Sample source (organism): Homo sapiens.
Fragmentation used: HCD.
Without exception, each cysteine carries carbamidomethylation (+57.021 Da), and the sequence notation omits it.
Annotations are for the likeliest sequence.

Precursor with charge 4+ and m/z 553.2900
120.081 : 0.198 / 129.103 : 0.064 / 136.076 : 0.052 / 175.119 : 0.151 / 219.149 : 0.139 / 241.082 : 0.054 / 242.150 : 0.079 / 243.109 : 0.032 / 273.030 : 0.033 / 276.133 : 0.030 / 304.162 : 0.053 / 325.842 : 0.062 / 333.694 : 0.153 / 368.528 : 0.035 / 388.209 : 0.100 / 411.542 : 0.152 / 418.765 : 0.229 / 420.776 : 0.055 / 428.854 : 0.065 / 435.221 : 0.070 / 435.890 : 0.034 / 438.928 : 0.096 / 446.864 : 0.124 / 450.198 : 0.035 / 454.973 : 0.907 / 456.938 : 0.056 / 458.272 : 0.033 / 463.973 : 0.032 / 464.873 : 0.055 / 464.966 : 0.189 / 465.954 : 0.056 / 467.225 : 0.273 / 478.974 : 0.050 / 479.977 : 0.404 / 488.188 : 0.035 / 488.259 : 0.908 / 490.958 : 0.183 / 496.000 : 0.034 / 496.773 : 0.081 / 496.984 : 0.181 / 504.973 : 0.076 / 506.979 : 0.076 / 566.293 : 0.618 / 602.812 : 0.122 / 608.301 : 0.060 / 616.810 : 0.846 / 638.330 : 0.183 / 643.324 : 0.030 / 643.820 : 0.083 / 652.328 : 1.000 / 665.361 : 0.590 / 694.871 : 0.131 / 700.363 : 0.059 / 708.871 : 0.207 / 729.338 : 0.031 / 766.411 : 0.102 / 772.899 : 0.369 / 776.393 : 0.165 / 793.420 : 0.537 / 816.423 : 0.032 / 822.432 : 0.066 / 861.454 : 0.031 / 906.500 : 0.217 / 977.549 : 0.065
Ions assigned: y1 175.119 | y2 304.162 | y3 467.225 | y4 566.293 | y5 665.361 | y6 793.420 | y7 906.500 | y8 977.549 | b6 2+ 333.694 | b9 2+ 488.259 | b9 3+ 325.842 | b10 3+ 368.528 | b11 2+ 616.810 | b11 3+ 411.542 | b12 2+ 652.328 | b12 3+ 435.221 | b13 2+ 708.871 | b14 2+ 772.899 | b15 2+ 822.432 | y3-NH3 450.198 | y6-NH3 776.393 | y6-H2O 2+ 388.209 | b11-NH3 2+ 608.301 | b12-H2O 2+ 643.324 | b12-NH3 2+ 643.820 | b13-NH3 2+ 700.363 | int(LQ) 242.150 | imm(Y) 136.076
Assignment: RRPGQAPPDQEALQVVYER with an M+1 precursor (0.90)
Modifications: none; Calculated monoisotopic mass: 2208.1400 Da; Explained intensity: 62%; Protein: ADP-ribosylation factor-binding protein GGA2 (GGA2, Q9UJY4); Location: 253-271; Observed mass: 2209.131 Da (M+1 peak); Order not fixed by the main ion series: R1-A6, P7-D9